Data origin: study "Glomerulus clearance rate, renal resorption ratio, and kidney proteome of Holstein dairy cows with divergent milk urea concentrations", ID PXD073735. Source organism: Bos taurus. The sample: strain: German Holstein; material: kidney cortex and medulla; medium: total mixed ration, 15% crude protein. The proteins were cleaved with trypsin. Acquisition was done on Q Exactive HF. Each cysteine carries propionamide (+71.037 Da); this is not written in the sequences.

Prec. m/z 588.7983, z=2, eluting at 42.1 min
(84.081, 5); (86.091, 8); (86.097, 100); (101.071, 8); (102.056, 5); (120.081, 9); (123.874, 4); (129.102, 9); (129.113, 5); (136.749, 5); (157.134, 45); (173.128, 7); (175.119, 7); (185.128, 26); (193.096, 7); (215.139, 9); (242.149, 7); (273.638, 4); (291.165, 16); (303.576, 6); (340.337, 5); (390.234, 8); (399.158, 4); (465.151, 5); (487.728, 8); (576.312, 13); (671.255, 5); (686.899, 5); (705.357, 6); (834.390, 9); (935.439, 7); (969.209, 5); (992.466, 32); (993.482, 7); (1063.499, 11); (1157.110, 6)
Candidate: LAGTEEWVGSK (99%)
Molecular formula: C52H81N13O18 | Theoretical neutral mass: 1175.5823 Da | Mass error: -0.2 ppm | Cleavages seen: 8 of 10 | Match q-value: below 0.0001 | Protein match: Sodium/nucleoside cotransporter (SLC28A1, F1N108) | Location: 566-576 | Organism: Bos taurus | Neutral mass: 1175.582 Da | Residues whose order the peaks leave open: G9-K11
Marked peaks:
(84.081, 5) = Imm-K-NH3; (86.091, 8) = unknown; (86.097, 100) = Imm-L/I; (101.071, 8) = unknown; (102.056, 5) = Imm-E; (120.081, 9) = unknown; (123.874, 4) = unknown; (129.102, 9) = y1-H2O; (129.113, 5) = unknown; (136.749, 5) = unknown; (157.134, 45) = a2; (173.128, 7) = unknown; (175.119, 7) = unknown; (185.128, 26) = b2; (193.096, 7) = unknown; (215.139, 9) = unknown; (242.149, 7) = b3; (273.638, 4) = unknown; (291.165, 16) = y3; (303.576, 6) = unknown; (340.337, 5) = unknown; (390.234, 8) = y4; (399.158, 4) = unknown; (465.151, 5) = unknown; (487.728, 8) = y9-H2O++; (576.312, 13) = y5; (671.255, 5) = unknown; (686.899, 5) = unknown; (705.357, 6) = y6; (834.390, 9) = y7; (935.439, 7) = y8; (969.209, 5) = unknown; (992.466, 32) = y9; (993.482, 7) = unknown; (1063.499, 11) = y10; (1157.110, 6) = unknown